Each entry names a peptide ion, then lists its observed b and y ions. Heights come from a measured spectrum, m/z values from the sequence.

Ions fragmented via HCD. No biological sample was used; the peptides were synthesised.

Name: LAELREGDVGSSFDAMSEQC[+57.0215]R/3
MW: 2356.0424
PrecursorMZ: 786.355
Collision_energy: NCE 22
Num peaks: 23
175.119 12 y1
185.128 12 b2
335.150 15 y2
405.665 7 y6^2
463.208 22 y3
564.288 6 b11^2
572.232 12 y9^2
583.356 6 b5
592.251 23 y4
607.804 10 b12^2
679.283 100 y5
712.399 16 b6
738.852 55 b14^2
774.370 60 b15^2
810.323 57 y6
839.891 16 b16^2
881.360 37 y7
883.407 15 b17^2
983.516 10 b9
996.387 56 y8
1127.569 12 b11
1143.456 11 y9
1214.601 8 b12

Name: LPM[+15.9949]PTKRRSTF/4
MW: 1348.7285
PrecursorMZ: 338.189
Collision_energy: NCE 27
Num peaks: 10
166.086 8 y1
211.144 2 b2
331.526 1 y8^3
380.538 1 y9^3
397.735 1 y6^2
412.889 70 y10^3
448.259 2 y7^2
496.785 100 y8^2
510.267 1 y4
570.303 23 y9^2

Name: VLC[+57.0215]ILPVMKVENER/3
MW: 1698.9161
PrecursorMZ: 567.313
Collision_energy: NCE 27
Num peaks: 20
175.119 3 y1
213.160 16 b2
274.127 17 y4^2
373.190 10 b3
418.204 1 y3
453.229 1 y7^2
486.274 2 b4
547.247 3 y4
551.290 48 y9^2
599.359 1 b5
607.832 30 y10^2
646.315 4 y5
664.374 26 y11^2
744.389 100 y12^2
774.410 3 y6
800.931 12 y13^2
905.451 4 y7
1004.519 2 y8
1101.572 17 y9
1214.656 3 y10

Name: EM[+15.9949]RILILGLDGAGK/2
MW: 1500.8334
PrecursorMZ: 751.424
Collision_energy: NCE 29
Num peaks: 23
147.113 35 y1
204.134 79 y2
275.171 22 y3
332.193 100 y4
433.186 4 b3
447.220 39 y5
471.776 3 b8^2
560.304 10 y6
585.831 3 b10^2
614.342 4 b11^2
617.325 37 y7
686.903 49 y13^2
730.409 34 y8
772.439 32 b6
843.493 23 y9
885.523 26 b7
942.544 9 b8
956.578 17 y10
1055.628 14 b9
1170.655 41 b10
1227.677 6 b11
1298.714 22 b12
1355.735 15 b13

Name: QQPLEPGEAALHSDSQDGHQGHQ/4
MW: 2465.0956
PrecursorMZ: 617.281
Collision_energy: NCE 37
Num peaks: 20
147.076 100 y1
257.124 90 b2
303.641 12 y5^2
332.152 19 y6^2
341.157 84 y3
469.215 54 y4
596.304 14 b5
598.240 14 y11^2
606.274 17 y5
624.274 41 y18^3
663.296 93 y6
666.769 73 y12^2
778.323 46 y7
794.348 40 y15^2
887.380 23 y17^2
935.907 67 y18^2
993.413 41 y9
1108.440 21 y10
1195.472 72 y11
1332.531 37 y12

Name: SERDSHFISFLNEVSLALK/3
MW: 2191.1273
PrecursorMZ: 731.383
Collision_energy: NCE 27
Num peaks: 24
147.113 20 y1
260.197 15 y2
356.654 50 b6^2
430.188 100 b7^2
486.730 90 b8^2
530.246 64 b9^2
531.350 15 y5
567.332 37 y10^2
603.781 43 b10^2
630.419 25 y6
660.323 44 b11^2
667.390 20 y12^2
712.301 53 b6
717.344 17 b12^2
759.461 22 y7
781.865 27 b13^2
859.369 15 b7
873.504 78 y8
874.916 21 b15^2
966.976 17 b17^2
986.588 56 y9
1059.485 21 b9
1133.656 36 y10
1220.688 79 y11